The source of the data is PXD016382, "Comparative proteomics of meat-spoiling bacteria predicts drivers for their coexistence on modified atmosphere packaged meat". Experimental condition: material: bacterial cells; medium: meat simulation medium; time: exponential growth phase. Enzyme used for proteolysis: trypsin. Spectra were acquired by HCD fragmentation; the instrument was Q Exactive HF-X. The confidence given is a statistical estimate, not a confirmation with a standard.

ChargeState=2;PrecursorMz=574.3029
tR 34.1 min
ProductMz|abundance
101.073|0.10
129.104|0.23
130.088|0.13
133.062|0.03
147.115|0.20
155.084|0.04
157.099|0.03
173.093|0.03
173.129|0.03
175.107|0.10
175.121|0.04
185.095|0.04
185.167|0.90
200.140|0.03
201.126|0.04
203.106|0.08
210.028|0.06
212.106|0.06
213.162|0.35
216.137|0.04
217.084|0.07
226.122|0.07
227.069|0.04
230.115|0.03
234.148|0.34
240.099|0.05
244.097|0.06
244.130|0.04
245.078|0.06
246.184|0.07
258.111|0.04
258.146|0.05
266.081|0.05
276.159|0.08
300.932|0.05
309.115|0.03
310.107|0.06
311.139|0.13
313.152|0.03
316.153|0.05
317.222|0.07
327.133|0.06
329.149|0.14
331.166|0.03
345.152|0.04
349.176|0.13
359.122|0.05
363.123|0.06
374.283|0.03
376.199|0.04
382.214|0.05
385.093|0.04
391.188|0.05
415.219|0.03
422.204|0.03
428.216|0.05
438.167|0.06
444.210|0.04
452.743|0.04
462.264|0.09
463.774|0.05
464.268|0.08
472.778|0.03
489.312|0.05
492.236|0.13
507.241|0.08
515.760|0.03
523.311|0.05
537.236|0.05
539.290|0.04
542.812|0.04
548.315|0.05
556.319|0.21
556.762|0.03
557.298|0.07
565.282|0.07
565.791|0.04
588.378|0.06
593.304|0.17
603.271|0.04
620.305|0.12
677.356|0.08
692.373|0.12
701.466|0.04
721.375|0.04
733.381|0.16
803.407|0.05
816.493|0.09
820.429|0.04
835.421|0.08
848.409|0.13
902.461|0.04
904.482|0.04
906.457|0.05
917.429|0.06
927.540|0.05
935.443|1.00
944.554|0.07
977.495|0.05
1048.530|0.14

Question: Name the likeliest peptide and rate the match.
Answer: VLSDLQTDEK
Match confidence: 99%

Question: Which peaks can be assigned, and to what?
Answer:
mz,ion
101.073,Q immonium
129.104,y1-H2O
130.088,y1-NH3
147.115,y1
173.129,LS-CO internal
185.167,a2
201.126,LS internal
212.106,QT-H2O internal
213.162,b2
217.084,TD internal
227.069,DE-H2O internal
230.115,QT internal
245.078,DE internal
258.146,y2-H2O
276.159,y2
316.153,LSD internal
391.188,y3
415.219,b4
492.236,y4
515.760,y9-H2O(2+)
565.791,prec-NH3(2+)
603.271,y5-NH3
733.381,y6
848.409,y7
917.429,y8-H2O
935.443,y8
1048.530,y9
Apparently also in the isolation window: TTQDLVDKVK, 2+, precursor 573.83. Ions: b2 203.106, y2 246.184, b3 331.166, y3 374.283, y4 489.312, y5 588.378, y6 701.466, y7 816.493, y8 944.554